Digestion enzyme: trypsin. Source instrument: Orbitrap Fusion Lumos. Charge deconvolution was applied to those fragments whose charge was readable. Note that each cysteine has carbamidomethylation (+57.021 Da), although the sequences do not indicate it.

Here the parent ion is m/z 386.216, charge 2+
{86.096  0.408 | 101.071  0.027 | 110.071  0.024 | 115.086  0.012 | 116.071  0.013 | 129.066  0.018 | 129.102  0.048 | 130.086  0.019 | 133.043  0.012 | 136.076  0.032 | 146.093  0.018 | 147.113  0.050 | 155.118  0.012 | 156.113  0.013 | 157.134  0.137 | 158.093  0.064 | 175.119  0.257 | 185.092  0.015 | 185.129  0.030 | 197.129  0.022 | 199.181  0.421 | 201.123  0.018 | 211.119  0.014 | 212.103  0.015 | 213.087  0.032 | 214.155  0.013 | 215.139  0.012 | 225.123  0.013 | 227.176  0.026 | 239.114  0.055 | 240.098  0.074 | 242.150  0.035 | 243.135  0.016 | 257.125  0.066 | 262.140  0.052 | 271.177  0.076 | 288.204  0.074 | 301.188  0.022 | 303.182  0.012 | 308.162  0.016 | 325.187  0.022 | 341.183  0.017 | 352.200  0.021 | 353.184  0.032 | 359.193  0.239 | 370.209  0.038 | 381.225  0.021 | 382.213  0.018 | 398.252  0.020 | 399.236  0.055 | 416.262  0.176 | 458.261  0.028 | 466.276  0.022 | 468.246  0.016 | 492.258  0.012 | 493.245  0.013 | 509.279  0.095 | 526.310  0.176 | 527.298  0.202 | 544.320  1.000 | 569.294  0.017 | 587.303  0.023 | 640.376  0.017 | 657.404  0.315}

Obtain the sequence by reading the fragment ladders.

With m/z 386.216 and charge 2+, the precursor has a neutral mass of 770.417 Da.

For the y series, read from the C-terminus and start from water plus a proton (19.018):
y1 147.113: +128.095 = K
y2 262.140: +115.027 = D
y3 359.193: +97.053 = P
y4 458.261: +99.068 = V
y5 587.303: +129.042 = E
Last y ion to whole peptide (MH+): 184.12 = a gap that may be A + L/I (this step gives no order)

So far the sequence reads <gap 184.12>EVPDK, with masses in place of the unread parts.

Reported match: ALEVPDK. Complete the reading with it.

Gap 184.12 -> AL (184.121)
The peptide's calculated mass is 770.417 Da.

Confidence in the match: 0.98
Assigned peaks:
m/z 86.10: immonium L/I
m/z 129.10: y1-H2O
m/z 130.09: y1-NH3
m/z 147.11: y1
m/z 157.13: a2
m/z 185.13: b2
m/z 262.14: y2
m/z 341.18: y3-H2O
m/z 359.19: y3
m/z 458.26: y4
m/z 569.29: y5-H2O
m/z 587.30: y5